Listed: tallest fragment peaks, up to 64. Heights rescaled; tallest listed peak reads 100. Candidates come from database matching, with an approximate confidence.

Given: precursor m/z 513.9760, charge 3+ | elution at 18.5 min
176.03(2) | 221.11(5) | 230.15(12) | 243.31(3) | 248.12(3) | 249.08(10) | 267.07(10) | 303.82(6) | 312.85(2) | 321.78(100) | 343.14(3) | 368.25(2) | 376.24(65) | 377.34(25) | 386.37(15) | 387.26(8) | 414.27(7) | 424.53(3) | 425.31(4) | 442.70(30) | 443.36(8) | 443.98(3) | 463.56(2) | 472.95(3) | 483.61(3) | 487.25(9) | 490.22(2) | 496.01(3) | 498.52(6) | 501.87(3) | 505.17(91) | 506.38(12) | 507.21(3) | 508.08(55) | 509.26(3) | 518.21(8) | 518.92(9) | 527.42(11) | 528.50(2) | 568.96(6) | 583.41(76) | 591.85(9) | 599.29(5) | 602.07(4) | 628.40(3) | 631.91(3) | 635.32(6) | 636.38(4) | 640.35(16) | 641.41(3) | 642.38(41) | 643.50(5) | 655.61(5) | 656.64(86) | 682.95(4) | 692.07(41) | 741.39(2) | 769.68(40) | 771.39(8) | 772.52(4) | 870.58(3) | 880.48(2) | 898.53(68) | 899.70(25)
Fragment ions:
y1: 376.24
y2: 505.17
y3: 642.38
y3++: 321.78
y4: 771.39
y5++: 442.70
y8++: 599.29
b2: 414.27
b3: 527.42
b6: 898.53
y2-H2O: 487.25
b6-H2O: 880.48
y4++ or a2: 386.37
precursor-H2O+++: 508.08
b3 isotope: 528.50
y3 isotope: 643.50
y4 isotope: 772.52
b6 isotope: 899.70
Proposed peptide: [TMT6plex]-LALELEHEK[TMT6plex] (99%)
Modifications: a TMT 6/10/11-plex tag on the N-terminus and a TMT 6/10/11-plex tag on K9
Share of listed intensity explained: 53%
Backbone bonds with an ion: 8 of 8
Protein: Golgin subfamily A member 3 (GOLGA3, Q08378)
Position in protein: 1110-1118
Protein's organism: Homo sapiens
Order taken from the database: none

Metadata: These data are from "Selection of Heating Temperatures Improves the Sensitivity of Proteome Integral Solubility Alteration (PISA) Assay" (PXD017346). This sample is of Homo sapiens origin. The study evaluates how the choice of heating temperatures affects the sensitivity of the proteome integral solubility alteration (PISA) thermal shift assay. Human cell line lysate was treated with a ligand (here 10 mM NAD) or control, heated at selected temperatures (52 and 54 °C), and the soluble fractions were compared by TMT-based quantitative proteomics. Recorded for this sample: material: cell line lysate. Enzymatic digestion was performed using trypsin. Measured on Orbitrap Fusion (CID). The fragment scans are low resolution (about ±0.5 m/z).